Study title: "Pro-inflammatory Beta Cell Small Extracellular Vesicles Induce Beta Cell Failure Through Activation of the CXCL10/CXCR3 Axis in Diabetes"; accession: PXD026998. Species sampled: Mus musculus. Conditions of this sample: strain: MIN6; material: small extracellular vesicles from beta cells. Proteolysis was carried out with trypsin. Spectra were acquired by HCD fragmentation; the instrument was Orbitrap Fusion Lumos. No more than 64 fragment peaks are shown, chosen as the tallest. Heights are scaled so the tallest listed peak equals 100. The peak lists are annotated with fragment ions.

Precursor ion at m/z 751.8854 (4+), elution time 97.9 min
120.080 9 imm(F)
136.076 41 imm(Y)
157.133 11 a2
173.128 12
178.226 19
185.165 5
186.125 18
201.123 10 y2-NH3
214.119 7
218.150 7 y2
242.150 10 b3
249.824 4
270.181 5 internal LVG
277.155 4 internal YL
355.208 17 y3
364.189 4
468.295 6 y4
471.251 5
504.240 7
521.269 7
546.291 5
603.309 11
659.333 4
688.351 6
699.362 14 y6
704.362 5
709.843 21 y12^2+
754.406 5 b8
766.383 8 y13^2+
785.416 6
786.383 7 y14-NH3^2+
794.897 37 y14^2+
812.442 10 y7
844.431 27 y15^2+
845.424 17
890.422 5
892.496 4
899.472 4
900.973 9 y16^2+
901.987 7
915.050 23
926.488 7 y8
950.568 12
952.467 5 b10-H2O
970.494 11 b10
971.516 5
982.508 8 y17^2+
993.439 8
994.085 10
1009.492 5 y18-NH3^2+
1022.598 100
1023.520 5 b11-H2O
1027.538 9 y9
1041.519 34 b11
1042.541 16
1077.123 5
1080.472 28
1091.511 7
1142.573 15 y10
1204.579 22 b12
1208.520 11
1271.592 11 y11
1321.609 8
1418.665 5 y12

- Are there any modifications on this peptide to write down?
  Yes, the peptide is modified: carbamidomethylation on C23.

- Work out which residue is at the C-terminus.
  That is lysine (K).

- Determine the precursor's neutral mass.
  That works out to 3003.512 Da: (m/z − 1.00728) × 4.

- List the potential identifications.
  AIGALQEASEAYLVGLFEDTNLC[+57.0215]AIHAK (near certain)

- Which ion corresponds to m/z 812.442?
  That's y7 at m/z 812.442, in other words the last 7 residues (LCAIHAK), charge 1+.